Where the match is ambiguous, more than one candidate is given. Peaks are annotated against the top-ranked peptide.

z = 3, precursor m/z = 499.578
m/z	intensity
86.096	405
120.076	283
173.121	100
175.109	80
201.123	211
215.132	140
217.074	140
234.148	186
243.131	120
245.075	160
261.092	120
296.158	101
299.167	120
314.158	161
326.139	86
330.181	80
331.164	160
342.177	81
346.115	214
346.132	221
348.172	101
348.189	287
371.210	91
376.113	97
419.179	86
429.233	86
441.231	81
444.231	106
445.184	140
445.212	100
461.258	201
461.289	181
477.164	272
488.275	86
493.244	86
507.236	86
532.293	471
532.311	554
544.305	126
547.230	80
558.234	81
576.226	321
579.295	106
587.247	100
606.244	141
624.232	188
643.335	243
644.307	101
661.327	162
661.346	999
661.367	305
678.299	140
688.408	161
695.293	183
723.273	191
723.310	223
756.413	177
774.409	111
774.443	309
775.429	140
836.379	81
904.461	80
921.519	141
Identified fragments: 86.096: imm. L/I; 201.123: b2; 234.148: y2; 261.092: internal EM; 330.181: y3-H2O; 331.164: y3-NH3; 348.189: y3; 461.258: y8++; 477.164: internal TDEM; 532.311: y5; 558.234: b5-H2O; 576.226: b5; 643.335: y6-H2O; 661.346: y6; 723.310: b6; 756.413: y7-H2O; 774.443: y7; 836.379: b7; 904.461: y8-NH3; 921.519: y8
First choice: VTDEMFLEALNSK
Posterior probability: 99%
Other contenders: none
Elemental formula: C65H105N15O23S; Calculated monoisotopic mass: 1495.7228 Da; Bonds covered: 7 of 12

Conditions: The sample originates from Homo sapiens. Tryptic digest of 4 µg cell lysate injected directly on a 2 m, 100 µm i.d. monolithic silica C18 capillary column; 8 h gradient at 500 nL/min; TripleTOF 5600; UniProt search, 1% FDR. Digestion of the proteins employed trypsin. Mass spectrometer: TripleTOF 5600.